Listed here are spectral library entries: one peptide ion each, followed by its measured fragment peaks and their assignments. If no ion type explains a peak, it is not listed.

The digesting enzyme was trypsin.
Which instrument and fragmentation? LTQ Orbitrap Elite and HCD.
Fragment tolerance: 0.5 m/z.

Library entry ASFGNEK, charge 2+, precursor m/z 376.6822
447.23/100 y4+ | 120.14/87 F immonium
594.32/78 y5+ | 131.13/60 a2+
129.13/54 y1-H2O+ | 681.34/40 y6+
159.03/39 b2+ | 147.12/38 y1+
448.22/22 y4+ isotope | 595.28/19 y5+ isotope
258.16/19 y2-H2O+ | 276.17/18 y2+
297.80/17 y5++ | 390.22/15 y3+
682.34/14 y6+ isotope | 577.27/10 y5-NH3+
288.08/10 b3-H2O+ | 373.15/9 y3-NH3+
430.23/8 y4-NH3+ | 341.18/8 y6++
663.36/7 y6-H2O+
Assignment confidence: 99%